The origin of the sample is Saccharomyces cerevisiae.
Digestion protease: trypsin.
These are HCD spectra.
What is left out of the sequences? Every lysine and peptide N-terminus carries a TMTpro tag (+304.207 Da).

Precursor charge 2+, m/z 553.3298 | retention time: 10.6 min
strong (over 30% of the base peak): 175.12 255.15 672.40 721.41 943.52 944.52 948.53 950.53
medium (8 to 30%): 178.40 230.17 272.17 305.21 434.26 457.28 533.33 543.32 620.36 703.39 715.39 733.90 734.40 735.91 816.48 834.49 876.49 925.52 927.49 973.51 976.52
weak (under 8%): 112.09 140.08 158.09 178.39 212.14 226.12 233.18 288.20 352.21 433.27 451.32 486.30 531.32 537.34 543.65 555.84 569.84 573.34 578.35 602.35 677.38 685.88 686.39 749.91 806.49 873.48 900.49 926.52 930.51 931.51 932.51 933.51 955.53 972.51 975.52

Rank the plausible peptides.
EVSTIPR
Confidence: very high

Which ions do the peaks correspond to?
imm(R-NH3) 112.09
y1-NH3 158.09
y1 175.12
y2-NH3 255.15
y2 272.17
whole tag 305.21
b1 434.26
y4 486.30
b2 533.33
y5 573.34
b3-H2O 602.35
b3 620.36
y6 672.40
b4-H2O 703.39
b4 721.41
a5 806.49
b5-H2O 816.48
b5 834.49

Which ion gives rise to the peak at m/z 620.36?
That's b3 at m/z 620.36, in other words the first 3 residues (EVS), charge 1+.

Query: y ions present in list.
y1, y2, y4, y5 and y6.